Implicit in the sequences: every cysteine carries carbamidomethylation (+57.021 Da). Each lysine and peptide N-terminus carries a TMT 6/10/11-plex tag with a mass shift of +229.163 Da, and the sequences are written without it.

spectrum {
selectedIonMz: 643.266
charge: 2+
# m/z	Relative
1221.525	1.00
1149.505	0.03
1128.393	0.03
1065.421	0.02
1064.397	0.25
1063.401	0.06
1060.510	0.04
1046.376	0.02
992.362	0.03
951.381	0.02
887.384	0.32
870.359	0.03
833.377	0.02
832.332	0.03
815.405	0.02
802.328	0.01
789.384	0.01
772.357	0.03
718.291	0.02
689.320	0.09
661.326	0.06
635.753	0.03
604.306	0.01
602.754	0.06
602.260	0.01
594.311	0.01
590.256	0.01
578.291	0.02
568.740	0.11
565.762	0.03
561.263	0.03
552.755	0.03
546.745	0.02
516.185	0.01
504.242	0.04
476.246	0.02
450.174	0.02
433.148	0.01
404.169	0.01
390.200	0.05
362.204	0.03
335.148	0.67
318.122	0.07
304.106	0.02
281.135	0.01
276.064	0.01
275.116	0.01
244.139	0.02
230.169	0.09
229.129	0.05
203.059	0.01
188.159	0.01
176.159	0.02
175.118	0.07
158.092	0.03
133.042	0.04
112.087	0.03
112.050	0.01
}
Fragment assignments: 175.118 y1, 335.148 y2, 450.174 y3, 390.200 b1, 504.242 b2, 561.263 b3, 689.320 b4, 951.381 b6, 158.092 y1-NH3, 318.122 y2-NH3, 433.148 y3-NH3, 718.291 y6-CH4SO, 832.332 y7-CH4SO, 772.357 b5-CH4SO, 887.384 b6-CH4SO, 362.204 a1, 476.246 a2, 661.326 a4, 112.087 Imm-R-NH3, 133.042 Imm-C(cam), 230.169 whole tag
Proposed peptide: CNGQM(ox)DCR
Reliability: 0.99
Molecular formula: C44[13C]4H81N16[15N]O18S3
Explained intensity: 46%
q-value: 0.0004
Source protein: Perl (perl, A0A0F6QLW1)
Location: 177-184
Protein's organism: Nematostella vectensis
Observed mass: 1284.517 Da

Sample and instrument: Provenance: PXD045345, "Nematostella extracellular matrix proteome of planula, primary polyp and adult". The analysed material came from Nematostella vectensis. Sample conditions: material: decellularized mesoglea (extracellular matrix). Proteolytic enzyme: trypsin. Measurements were performed with Q Exactive as the instrument.